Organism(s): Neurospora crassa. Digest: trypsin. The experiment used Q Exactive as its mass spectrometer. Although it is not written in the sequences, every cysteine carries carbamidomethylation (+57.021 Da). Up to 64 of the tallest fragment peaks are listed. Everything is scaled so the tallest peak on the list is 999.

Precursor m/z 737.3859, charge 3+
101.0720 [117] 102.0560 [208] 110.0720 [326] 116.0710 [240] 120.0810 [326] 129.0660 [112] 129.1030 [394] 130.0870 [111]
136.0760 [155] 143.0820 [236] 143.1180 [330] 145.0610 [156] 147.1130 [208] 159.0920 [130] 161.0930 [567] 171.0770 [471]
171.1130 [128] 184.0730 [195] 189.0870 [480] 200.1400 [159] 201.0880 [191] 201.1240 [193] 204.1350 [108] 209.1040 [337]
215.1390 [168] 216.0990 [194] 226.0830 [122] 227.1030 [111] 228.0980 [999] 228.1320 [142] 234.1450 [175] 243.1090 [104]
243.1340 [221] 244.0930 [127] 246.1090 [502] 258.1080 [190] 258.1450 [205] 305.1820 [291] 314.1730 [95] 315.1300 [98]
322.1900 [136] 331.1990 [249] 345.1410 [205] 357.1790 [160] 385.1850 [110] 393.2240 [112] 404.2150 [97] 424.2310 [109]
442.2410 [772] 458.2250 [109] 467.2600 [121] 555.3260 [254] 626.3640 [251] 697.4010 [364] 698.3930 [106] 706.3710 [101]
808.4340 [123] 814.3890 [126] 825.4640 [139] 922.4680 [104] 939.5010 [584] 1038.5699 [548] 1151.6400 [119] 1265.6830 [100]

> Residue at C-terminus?
K (lysine).

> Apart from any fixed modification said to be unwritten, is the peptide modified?
None.

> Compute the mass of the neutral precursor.
A neutral mass of 2209.136 Da follows from (m/z − 1.00728) × 3.

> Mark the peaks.
- 101.0720: immonium Q
- 102.0560: immonium E
- 110.0720: immonium H
- 129.0660: int GA
- 129.1030: y_1-H2O
- 130.0870: y_1-NH3
- 143.0820: int AA
- 143.1180: int GL-CO
- 145.0610: int SG
- 147.1130: y_1
- 161.0930: a_2
- 171.0770: b_2-H2O
- 171.1130: int GL
- 189.0870: b_2
- 201.0880: int AE
- 201.1240: int LS
- 209.1040: int HA
- 215.1390: int EL-CO
- 216.0990: int SGA
- 226.0830: int EN-H2O
- 228.0980: b_3-H2O
- 234.1450: y_2
- 243.1090: int NQ
- 243.1340: int EL
- 244.0930: int EN
- 246.1090: b_3
- 258.1080: int GAE
- 258.1450: int SGL
- 305.1820: y_3
- 314.1730: int AEL
- 322.1900: int AIH
- 345.1410: int SGAE
- 357.1790: int LEN
- 385.1850: int NQAA
- 393.2240: int AAIH
- 424.2310: y_4-H2O
- 442.2410: y_4
- 555.3260: y_5
- 626.3640: y_6
- 697.4010: y_7
- 808.4340: y_8-NH3
- 825.4640: y_8
- 922.4680: y_9-NH3
- 939.5010: y_9
- 1038.5699: y_10

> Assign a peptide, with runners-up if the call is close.
TSGLSGAELENIVNQAAIHASK (99%)